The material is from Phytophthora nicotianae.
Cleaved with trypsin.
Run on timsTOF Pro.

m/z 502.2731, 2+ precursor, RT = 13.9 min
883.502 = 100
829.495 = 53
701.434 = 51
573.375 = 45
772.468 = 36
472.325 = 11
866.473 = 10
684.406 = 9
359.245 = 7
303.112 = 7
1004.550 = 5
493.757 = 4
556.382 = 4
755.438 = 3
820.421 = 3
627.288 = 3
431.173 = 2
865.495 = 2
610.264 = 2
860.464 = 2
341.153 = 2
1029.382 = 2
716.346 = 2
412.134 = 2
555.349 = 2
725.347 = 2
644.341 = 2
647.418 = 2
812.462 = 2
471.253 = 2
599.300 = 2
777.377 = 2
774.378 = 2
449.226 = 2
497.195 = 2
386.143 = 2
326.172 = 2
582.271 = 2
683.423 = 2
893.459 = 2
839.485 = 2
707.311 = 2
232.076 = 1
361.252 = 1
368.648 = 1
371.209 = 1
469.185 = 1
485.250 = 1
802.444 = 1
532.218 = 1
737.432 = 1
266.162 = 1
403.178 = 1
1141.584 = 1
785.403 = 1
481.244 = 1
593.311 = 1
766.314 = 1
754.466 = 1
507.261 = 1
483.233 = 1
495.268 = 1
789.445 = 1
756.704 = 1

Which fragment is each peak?
232.076,b2
303.112,b3
359.245,y3
403.178,a4
431.173,b4
472.325,y4
493.757,precursor-17^2
532.218,b5
573.375,y5
627.288,b6-18
683.423,y6-18
684.406,y6-17
701.434,y6
716.346,b7
754.466,y7-18
755.438,y7-17
772.468,y7
812.462,y8-17
829.495,y8

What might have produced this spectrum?
C[Propionamide]GAQTLALR, probability 90%

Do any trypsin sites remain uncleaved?
Count: 0.

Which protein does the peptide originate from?
Abnormal spindle microcephaly-associated protein (AM587_10016180, A0A0W8B4P6), residues 277 to 285 (shared; other genes: 3).

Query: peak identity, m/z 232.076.
The signal at m/z 232.076 corresponds to b2, namely the first 2 residues (CG), charge 1+.

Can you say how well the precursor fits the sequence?
The error is +3.6 ppm, given a calculated m/z of 502.2713.